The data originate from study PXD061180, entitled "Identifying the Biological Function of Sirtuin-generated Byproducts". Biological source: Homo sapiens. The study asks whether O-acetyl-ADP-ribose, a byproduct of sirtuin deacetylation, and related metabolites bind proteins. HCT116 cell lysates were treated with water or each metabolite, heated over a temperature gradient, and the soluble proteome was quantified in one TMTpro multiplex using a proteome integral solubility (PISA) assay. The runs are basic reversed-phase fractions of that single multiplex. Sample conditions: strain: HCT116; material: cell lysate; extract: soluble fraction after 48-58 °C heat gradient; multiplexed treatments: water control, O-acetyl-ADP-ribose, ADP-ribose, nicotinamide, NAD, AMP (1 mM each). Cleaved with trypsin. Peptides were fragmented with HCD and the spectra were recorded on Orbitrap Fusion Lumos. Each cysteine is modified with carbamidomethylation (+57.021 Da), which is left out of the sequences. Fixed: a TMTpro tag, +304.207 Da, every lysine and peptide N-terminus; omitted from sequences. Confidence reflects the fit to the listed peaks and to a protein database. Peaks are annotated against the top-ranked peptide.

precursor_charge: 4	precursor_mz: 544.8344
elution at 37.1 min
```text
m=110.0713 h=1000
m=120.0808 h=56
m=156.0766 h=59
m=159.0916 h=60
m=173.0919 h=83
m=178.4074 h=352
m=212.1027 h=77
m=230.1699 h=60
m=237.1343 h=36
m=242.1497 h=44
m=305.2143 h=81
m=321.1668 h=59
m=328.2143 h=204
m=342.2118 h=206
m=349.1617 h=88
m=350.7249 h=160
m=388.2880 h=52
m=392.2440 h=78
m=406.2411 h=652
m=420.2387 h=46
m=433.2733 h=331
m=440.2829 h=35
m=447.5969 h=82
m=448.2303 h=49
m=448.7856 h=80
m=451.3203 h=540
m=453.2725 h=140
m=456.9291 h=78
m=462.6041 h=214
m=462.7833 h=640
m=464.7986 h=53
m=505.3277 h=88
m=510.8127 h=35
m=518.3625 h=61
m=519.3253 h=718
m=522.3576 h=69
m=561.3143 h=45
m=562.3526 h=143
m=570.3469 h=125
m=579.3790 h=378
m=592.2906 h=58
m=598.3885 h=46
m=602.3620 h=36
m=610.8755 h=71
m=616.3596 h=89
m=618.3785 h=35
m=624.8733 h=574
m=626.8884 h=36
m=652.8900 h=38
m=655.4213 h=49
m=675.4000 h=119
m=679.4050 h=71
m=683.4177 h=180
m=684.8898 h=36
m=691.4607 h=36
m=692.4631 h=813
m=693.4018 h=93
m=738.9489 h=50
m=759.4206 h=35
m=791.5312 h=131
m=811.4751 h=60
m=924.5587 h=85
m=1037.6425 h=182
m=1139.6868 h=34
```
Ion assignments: 451.32 -> y1; 579.38 -> y2; 692.46 -> y3; 791.53 -> y4; 464.80 -> y5(2+); 1139.69 -> y7; 570.35 -> y7(2+); 626.89 -> y8(2+); 433.27 -> b1; 683.42 -> b3; 342.21 -> b3(2+); 811.48 -> b4; 406.24 -> b4(2+); 924.56 -> b5; 462.78 -> b5(2+); 1037.64 -> b6; 519.33 -> b6(2+); 624.87 -> b8(2+); 693.40 -> b9(2+); 462.60 -> b9(3+); 562.35 -> y2-17; 618.38 -> y8-17(2+); 738.95 -> y10-17(2+); 510.81 -> b6-17(2+); 616.36 -> b8-17(2+); 684.89 -> b9-17(2+); 518.36 -> a2; 655.42 -> a3; 212.10 -> internal PN; 237.13 -> internal HV; 242.15 -> internal QL; 349.16 -> internal PNH; 448.23 -> internal PNHV; 561.31 -> internal PNHVL; 110.07 -> immonium H; 305.21 -> intact tag
What it could be:
1. QLHQLLPNHVLQK (secure)
Share of listed intensity explained: 77%; Bonds covered: 10 of 12; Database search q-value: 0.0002; Species: Homo sapiens; Precursor neutral mass: 2175.308 Da; Residues the ladder does not order: L2-H3, P7-N8